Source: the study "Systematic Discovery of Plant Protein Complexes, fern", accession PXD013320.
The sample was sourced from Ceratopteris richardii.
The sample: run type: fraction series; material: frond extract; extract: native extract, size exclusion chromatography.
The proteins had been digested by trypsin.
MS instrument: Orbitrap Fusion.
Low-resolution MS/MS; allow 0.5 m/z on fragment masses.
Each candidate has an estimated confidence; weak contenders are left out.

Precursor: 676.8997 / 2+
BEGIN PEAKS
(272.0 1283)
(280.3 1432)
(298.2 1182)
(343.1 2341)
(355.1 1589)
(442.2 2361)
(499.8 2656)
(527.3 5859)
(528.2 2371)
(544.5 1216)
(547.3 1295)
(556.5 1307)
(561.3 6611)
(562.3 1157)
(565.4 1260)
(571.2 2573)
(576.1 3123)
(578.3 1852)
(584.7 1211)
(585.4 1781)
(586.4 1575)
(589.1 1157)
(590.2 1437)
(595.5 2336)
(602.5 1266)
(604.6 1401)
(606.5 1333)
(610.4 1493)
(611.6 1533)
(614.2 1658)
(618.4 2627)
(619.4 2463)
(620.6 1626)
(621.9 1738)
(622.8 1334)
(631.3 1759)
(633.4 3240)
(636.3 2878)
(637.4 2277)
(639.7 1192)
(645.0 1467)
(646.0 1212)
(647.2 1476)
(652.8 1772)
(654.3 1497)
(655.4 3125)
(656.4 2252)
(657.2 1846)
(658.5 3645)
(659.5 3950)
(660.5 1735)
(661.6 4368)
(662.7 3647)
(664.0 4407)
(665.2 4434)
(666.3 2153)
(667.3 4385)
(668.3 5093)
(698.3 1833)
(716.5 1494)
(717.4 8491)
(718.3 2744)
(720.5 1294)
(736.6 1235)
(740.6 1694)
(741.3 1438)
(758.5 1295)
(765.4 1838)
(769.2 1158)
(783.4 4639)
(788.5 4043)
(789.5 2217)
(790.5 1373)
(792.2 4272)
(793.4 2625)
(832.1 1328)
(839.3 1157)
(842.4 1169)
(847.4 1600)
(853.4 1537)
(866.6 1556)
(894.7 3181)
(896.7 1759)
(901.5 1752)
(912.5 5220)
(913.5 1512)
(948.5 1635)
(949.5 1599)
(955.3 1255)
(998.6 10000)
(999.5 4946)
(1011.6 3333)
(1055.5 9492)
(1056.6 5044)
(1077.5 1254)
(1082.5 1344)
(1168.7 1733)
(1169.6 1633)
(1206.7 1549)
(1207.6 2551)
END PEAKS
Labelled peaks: 561.3 = y5, 717.4 = y7 +GV, 788.5 = y8 +A, 901.5 = y9 +L, 998.6 = y10 +P, 499.8 = y10++, 1055.5 = y11 +G, 1168.7 = y12 +L, 633.4 = y13++ +P, 298.2 = b3 +SPL, 355.1 = b4 +G, 565.4 = b6 +PL, 636.3 = b7 +A, 1206.7 = b13, 547.3 = b6-H2O, 618.4 = b7-H2O, 562.3 = y5 isotope, 718.3 = y7 isotope, 789.5 = y8 isotope, 999.5 = y10 isotope, 1056.6 = y11 isotope
Best candidate: SPLGPLAGVPFGIK (confident, 99%)
Mods: none; Intensity explained: 31%; Protein match: Glutamyl-tRNA(Gln) amidotransferase subunit A, chloroplastic/mitochondrial (GATA, A0A8T2UCS9); Residues: 121-134; Organism: Ceratopteris richardii; Precursor neutral mass: 1351.785 Da; Order not fixed by the main ion series: G8-V9, P10-I13